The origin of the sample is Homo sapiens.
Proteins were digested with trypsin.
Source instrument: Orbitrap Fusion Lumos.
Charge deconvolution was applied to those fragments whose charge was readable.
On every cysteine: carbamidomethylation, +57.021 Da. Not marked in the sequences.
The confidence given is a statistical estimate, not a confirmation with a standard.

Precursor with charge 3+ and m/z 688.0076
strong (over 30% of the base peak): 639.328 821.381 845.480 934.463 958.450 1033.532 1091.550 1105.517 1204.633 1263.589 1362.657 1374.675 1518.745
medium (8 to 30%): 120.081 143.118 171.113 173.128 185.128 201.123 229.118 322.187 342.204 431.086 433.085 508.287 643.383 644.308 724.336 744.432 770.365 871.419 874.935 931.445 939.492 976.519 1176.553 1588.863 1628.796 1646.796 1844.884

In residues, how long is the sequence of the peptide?
It contains 19 residues.

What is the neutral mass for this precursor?
First m/z − 1.00728, then × 3: 2061.001 Da.

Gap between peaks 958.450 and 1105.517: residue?
Measured gap 147.067 versus residue mass 147.068: a match to phenylalanine (F).

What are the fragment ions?
- y(1) +R(+10.01), 185.128
- y(2) +H, 322.187
- y(4) +SV, 508.287
- y(5) +M, 639.328
- y(6) +M, 770.365
- y(7) +T, 871.419
- y(8) +S, 958.450
- y(9) +F, 1105.517
- y(10) +A, 1176.553
- y(11) +S, 1263.589
- y(12) +V, 1362.657
- y(14) +GV, 1518.745
- y(15) +Q, 1646.796
- y(17)++ +NT, 931.445
- b(2) +LS, 201.123
- y(15)-H2O, 1628.796
- y(17)-NH3, 1844.884
- b(10)-H2O, 939.492
- a(2), 173.128
- imm. F, 120.081

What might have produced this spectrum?
LSNTQGVVSAFSTMMSVHR(+10.01) (prob. 0.99)

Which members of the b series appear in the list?
b2.